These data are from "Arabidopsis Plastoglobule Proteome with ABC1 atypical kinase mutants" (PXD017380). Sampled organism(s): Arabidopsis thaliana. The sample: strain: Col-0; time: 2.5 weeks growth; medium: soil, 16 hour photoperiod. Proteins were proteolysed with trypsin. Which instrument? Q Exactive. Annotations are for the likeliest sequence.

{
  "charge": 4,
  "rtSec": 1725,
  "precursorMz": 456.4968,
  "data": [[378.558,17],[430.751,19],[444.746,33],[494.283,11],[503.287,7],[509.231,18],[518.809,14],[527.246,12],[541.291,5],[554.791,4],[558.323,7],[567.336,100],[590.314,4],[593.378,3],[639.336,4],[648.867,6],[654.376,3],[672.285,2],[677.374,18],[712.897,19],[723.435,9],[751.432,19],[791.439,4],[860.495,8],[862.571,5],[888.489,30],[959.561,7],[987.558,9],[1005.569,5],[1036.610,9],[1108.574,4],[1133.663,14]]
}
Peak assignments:
| m/z | ion |
|---|---|
| 593.378 | y5 |
| 862.571 | y7 |
| 1036.610 | y8 |
| 518.809 | y8^2 |
| 1133.663 | y9 |
| 567.336 | y9^2 |
| 378.558 | y9^3 |
| 648.867 | y10^2 |
| 677.374 | y11^2 |
| 712.897 | y12^2 |
| 527.246 | b6 |
| 509.231 | b6-H2O |
| 541.291 | int(PC[Propionamide]IR) |
| 751.432 | int(PC[Propionamide]IRPI) |
Sequence: AETPAGYPC[Propionamide]IRPIHVK
Certainty: 40%